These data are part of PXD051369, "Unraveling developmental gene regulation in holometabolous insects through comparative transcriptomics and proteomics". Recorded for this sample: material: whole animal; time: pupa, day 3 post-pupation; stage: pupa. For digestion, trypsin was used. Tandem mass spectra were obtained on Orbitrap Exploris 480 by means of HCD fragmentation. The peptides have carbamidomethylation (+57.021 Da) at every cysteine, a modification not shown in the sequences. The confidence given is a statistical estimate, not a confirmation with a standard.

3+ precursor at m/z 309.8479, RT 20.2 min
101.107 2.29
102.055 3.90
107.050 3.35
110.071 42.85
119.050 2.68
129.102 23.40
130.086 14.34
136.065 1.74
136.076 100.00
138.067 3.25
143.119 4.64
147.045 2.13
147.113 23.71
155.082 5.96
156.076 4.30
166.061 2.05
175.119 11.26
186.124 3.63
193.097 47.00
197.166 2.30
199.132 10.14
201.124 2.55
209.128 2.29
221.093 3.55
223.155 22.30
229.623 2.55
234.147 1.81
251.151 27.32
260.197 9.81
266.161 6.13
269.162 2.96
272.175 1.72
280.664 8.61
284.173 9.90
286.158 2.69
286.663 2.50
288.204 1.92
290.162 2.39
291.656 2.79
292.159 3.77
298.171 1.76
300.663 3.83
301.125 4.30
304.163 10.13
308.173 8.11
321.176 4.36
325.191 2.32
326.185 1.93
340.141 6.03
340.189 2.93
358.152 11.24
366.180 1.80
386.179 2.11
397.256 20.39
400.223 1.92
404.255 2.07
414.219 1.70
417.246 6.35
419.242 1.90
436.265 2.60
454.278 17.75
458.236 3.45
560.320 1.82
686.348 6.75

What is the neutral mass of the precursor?
Multiplying (m/z − 1.00728) by 3 gives a neutral mass of 926.522 Da.

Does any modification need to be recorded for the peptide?
The answer is no.

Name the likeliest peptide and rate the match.
#1 KIDLHSSK, 0.99

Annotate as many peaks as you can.
101.107 a1, 110.071 immonium H, 129.102 y1-H2O, 130.086 y1-NH3, 147.113 y1, 229.623 y4^2, 234.147 y2, 321.176 y3, 340.189 b3-NH3, 400.223 y7^2, 458.236 y4, 686.348 y6

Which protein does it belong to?
Arylphorin (100862800, G9I6Y1), residues 352 to 359 (not unique: other genes encoding it, 1).

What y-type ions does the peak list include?
y1, y2, y3, y4, y6 and y7.

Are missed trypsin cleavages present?
Missed cleavage count: 1; located after K1.

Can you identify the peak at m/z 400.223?
The ion y7^2 gives the peak at m/z 400.223; it corresponds to the last 7 residues (IDLHSSK), charge 2+.